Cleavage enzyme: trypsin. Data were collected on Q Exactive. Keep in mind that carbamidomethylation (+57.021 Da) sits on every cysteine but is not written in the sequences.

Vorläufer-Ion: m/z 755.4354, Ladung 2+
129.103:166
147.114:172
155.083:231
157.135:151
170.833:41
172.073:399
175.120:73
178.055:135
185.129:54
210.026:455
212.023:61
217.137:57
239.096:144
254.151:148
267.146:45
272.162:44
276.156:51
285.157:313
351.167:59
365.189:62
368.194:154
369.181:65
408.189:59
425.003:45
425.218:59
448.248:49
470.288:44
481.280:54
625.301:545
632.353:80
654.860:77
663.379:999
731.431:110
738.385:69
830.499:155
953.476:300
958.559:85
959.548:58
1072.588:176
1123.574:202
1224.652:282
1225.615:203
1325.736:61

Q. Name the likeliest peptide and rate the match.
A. AIPGVNGAVVALTAEK (very high, 99%)

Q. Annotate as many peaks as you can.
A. y14^2+ at 663.379 | y11 at 1072.588 | y1 at 147.114 | y1-H2O at 129.103 | y8 at 830.499 | PGVN internal at 368.194 | a2 at 157.135 | PGV internal at 254.151 | y7 at 731.431 | y10 at 958.559 | y6 at 632.353 | y14-NH3^2+ at 654.860 | y14 at 1325.736 | PGVNG internal at 425.218 | b2 at 185.129 | y2 at 276.156 | y4 at 448.248
Probable co-eluting peptide: NGLTGISQLPYSMK, 2+, precursor 754.89. Ions: b2 at 172.073 | b3 at 285.157 | y3 at 365.189 | y5 at 625.301 | y6 at 738.385 | y8 at 953.476